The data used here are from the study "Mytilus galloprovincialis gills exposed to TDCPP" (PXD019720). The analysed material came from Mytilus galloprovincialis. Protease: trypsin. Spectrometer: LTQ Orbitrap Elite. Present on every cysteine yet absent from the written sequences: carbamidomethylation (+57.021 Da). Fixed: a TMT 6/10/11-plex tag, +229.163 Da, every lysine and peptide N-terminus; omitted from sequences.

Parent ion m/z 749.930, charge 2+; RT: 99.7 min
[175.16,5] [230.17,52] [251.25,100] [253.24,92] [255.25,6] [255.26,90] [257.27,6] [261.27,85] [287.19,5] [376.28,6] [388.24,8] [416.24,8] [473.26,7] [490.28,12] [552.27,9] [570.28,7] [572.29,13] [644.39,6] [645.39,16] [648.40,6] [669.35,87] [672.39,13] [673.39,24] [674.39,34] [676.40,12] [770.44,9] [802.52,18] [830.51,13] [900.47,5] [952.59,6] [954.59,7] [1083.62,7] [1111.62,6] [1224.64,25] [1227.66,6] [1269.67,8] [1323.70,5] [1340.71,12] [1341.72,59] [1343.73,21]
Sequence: GEGKPPIEDV
How sure: 0.98
Chemical formula: C61[13C]8H113N13[15N]2O21
Calculated monoisotopic mass: 1497.8445 Da
Share of listed intensity explained: 24%
Backbone bonds with an ion: 5 of 9
Source protein: Uncharacterized protein (MGAL_10B034270, A0A8B6H837)
Order taken from the database: P6-V10
Fragment annotation:
ion	m/z
y6	669.35
intact tag	230.17
a4	802.52
y5	572.29
b4	830.51
b2	416.24
a2	388.24
y8	1083.62
b3	473.26
b1	287.19